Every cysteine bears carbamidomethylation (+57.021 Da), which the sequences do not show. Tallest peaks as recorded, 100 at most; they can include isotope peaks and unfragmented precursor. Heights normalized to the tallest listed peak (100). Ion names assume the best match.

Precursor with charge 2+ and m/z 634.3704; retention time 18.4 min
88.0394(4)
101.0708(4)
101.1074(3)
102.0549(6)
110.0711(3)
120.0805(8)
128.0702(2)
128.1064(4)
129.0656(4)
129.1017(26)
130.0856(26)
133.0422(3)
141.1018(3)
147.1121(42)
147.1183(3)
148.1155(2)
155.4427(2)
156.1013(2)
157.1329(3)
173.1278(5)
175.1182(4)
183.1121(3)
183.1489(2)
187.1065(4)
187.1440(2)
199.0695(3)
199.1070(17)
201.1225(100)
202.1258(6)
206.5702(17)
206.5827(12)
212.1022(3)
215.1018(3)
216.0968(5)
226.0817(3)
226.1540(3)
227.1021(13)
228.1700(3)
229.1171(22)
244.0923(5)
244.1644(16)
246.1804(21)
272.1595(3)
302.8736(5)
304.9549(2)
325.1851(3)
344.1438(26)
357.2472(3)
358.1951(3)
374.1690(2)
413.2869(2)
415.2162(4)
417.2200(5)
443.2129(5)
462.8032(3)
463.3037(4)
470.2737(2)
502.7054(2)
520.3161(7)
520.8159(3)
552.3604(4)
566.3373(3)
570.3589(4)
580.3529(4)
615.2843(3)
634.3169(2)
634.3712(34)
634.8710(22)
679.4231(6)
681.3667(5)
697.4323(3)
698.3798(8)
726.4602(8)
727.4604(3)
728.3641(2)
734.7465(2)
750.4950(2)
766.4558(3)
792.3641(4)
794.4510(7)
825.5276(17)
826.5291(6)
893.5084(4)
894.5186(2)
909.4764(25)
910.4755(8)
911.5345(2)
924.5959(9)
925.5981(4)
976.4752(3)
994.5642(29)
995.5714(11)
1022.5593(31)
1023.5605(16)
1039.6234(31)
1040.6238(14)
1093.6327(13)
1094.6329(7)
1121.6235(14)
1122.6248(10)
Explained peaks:
mz,ion
147.1121,y1 +K
246.1804,y2 +V
570.3589,y5 +PNI
726.4602,y6 +R
825.5276,y7 +V
924.5959,y8 +V
462.8032,y8²⁺
1039.6234,y9 +D
520.3161,y9²⁺
229.1171,b2 +DI
344.1438,b3 +D
443.2129,b4 +V
698.3798,b6 +VR
909.4764,b8 +PN
1022.5593,b9 +I
1121.6235,b10 +V
129.1017,y1-H2O
130.0856,y1-NH3
228.1700,y2-H2O
88.0394,a1
201.1225,a2
415.2162,a4
994.5642,a9
1093.6327,a10
634.3712,p²⁺
187.1065,int DV-CO
212.1022,int PN
215.1018,int DV
325.1851,int PNI
470.2737,int DVVR
101.1074,immonium K
148.1155,y1 isotope
202.1258,a2 isotope
520.8159,y9²⁺ isotope
634.8710,p²⁺ isotope
727.4604,y6 isotope
826.5291,y7 isotope
910.4755,b8 isotope
925.5981,y8 isotope
995.5714,a9 isotope
1023.5605,b9 isotope
1040.6238,y9 isotope
1094.6329,a10 isotope
1122.6248,b10 isotope
Ranking:
  DIDVVRPNIVK - confident
Precursor error: -2.6 ppm; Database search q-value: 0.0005; Protein: Small ribosomal subunit protein bS6m (Mrps6, P58064); Species: Mus musculus; Precursor neutral mass: 1266.726 Da; Order taken from the database: D1-I2, P7-N8

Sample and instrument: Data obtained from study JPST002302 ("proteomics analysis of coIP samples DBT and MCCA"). The sample is from Mus musculus. Conditions of this sample: treatment: anti-DBT antibody pull-down. The protease here was trypsin. Acquisition: HCD on Q Exactive.